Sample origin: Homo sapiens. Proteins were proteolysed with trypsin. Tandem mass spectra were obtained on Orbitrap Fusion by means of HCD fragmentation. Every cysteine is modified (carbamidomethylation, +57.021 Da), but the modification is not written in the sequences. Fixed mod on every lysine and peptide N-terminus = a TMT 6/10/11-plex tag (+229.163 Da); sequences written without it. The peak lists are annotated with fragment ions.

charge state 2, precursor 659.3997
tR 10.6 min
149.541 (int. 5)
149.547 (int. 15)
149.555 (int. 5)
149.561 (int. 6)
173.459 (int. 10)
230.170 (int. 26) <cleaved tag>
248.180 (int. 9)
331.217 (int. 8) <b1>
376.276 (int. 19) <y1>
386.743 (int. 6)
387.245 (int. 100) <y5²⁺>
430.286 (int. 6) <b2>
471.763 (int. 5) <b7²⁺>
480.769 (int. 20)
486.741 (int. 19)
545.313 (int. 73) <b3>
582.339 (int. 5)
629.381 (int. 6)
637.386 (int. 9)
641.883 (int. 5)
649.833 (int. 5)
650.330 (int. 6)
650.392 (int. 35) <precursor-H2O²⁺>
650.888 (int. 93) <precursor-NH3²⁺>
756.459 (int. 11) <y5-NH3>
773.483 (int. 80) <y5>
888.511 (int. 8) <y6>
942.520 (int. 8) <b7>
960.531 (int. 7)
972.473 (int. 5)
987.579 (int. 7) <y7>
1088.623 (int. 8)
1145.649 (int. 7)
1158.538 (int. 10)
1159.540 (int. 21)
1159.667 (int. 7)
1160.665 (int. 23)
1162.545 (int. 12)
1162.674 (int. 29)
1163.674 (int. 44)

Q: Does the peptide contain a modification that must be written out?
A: None.

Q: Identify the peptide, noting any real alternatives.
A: TVDGPSRK
Assignment confidence: 90%

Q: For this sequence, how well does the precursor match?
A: m/z (calc) = 659.3982; error = +2.3 ppm.